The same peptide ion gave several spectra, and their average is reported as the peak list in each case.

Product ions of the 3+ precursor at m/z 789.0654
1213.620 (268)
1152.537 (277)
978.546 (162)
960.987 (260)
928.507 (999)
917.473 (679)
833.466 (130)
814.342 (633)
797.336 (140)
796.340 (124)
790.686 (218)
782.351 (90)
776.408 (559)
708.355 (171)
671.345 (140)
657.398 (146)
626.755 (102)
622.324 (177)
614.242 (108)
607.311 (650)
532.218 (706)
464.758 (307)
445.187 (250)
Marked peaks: [(657.398, "y(7)"), (928.507, "y(10)"), (464.758, "y(10)^2+"), (1213.620, "y(13)"), (607.311, "y(13)^2+"), (671.345, "y(14)^2+"), (776.408, "y(16)^2+"), (917.473, "y(19)^2+"), (960.987, "y(20)^2+"), (445.187, "b(4)"), (532.218, "b(5)"), (814.342, "b(8)"), (1152.537, "b(11)"), (796.340, "b(8)-H2O")]
Peptide: DTDLSPGQPLQPGMPSSGVGVIGR, fairly confident, 90%
Modifications: none; Molecular formula: C100H165N29O35S; Theoretical neutral mass: 2364.1744 Da; Share of listed intensity explained: 82%; Order not fixed by the main ion series: D1-L4, P6-Q8, P9-L10, P12-M14, P15-S17, G18-R24

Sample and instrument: Sample species: Zea mays. The method of fragmentation was CID.